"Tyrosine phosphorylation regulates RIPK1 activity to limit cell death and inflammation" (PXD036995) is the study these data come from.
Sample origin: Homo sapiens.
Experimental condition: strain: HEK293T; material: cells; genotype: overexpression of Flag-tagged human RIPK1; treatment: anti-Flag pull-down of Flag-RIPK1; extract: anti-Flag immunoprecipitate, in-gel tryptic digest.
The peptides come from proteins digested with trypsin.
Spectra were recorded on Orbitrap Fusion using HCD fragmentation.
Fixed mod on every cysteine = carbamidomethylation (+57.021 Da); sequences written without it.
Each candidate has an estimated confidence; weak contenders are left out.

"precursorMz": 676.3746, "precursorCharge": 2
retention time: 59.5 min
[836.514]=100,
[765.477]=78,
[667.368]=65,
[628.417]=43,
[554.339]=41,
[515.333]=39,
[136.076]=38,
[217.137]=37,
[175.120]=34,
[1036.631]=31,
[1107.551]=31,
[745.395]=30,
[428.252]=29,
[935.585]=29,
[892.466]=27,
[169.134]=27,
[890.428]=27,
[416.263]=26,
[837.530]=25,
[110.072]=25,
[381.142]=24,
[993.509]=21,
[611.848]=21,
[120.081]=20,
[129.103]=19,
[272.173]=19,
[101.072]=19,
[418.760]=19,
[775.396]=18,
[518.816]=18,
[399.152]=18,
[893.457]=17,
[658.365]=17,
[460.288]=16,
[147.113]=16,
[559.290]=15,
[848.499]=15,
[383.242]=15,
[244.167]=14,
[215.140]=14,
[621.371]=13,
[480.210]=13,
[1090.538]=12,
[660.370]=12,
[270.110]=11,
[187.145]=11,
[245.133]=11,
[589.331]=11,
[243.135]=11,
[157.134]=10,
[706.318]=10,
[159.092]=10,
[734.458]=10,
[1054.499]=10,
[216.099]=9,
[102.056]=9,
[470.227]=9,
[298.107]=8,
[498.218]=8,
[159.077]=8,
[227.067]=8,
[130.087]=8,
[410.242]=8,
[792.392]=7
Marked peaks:
- y1 +R, 175.120
- y4 +GAL, 416.263
- y5 +V, 515.333
- y6 +L, 628.417
- y7 +H, 765.477
- y7²⁺, 383.242
- y8 +A, 836.514
- y8²⁺, 418.760
- y9 +V, 935.585
- y10 +T, 1036.631
- y10²⁺, 518.816
- y11²⁺ +A, 554.339
- y12²⁺ +N[Deamidated], 611.848
- b10, 993.509
- b2-H2O, 227.067
- b3-H2O, 298.107
- b4-H2O, 399.152
- b5-H2O, 498.218
- b7-H2O, 706.318
- a1, 102.056
- parent-H2O²⁺, 667.368
- immonium H, 110.072
Peptide: EN[Deamidated]ATVAHLVGALR 99%
Mods: deamidation on N2; Elemental formula: C58H98N18O19; Mass error: +6.7 ppm; Matched intensity: 48%; Bonds covered: 11 of 12; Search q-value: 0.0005; Protein match: FAS-associated death domain protein (FADD, Q13158); Taxon: Homo sapiens; Neutral mass: 1350.735 Da